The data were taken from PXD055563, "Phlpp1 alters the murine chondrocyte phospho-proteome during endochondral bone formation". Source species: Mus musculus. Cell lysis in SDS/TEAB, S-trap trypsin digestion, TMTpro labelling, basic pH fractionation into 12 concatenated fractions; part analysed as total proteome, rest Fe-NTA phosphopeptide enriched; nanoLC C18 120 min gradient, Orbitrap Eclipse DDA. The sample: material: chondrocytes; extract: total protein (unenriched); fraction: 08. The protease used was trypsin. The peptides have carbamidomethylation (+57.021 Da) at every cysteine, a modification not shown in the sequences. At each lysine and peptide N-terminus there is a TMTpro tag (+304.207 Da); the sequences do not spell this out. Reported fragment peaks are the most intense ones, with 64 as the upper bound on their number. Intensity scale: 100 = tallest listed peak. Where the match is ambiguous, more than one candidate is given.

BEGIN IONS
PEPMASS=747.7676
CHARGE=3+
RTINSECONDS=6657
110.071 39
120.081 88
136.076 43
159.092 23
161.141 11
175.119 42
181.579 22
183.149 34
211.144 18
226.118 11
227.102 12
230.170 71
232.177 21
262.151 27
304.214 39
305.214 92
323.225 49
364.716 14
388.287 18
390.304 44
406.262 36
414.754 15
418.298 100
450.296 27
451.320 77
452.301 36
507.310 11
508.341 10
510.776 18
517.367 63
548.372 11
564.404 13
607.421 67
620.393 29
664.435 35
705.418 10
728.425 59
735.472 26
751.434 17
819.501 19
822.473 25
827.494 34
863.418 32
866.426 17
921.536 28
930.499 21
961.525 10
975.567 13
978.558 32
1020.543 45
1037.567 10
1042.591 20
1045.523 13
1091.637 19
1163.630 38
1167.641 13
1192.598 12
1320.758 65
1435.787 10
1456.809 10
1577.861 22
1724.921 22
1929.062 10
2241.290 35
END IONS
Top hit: IVFAADGLLW(diox)PDKR
Est. probability: 90%
Molecular formula: C92[13C]14H167N21[15N]4O27
Error: -0.2 ppm
Matched intensity: 49%
Backbone bonds with an ion: 12 of 13
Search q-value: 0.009
From protein: Procollagen-lysine,2-oxoglutarate 5-dioxygenase 2 (Plod2, Q9R0B9)
Protein's organism: Mus musculus
Precursor neutral mass: 2240.281 Da
Order not shown by the fragments: P11-D12
Assignments: 175.119 y1, 607.421 y2, 304.214 y2^2+, 819.501 y4, 1037.567 y5, 1320.758 y8, 1435.787 y9, 1577.861 y11, 1724.921 y12, 418.298 b1, 517.367 b2, 664.435 b3, 735.472 b4, 921.536 b6, 978.558 b7, 1091.637 b8, 705.418 y3-NH3, 1020.543 y5-NH3, 510.776 y5-NH3^2+, 390.304 a1, 2241.290 p, 120.081 imm. F, 159.092 imm. W, 305.214 tag ion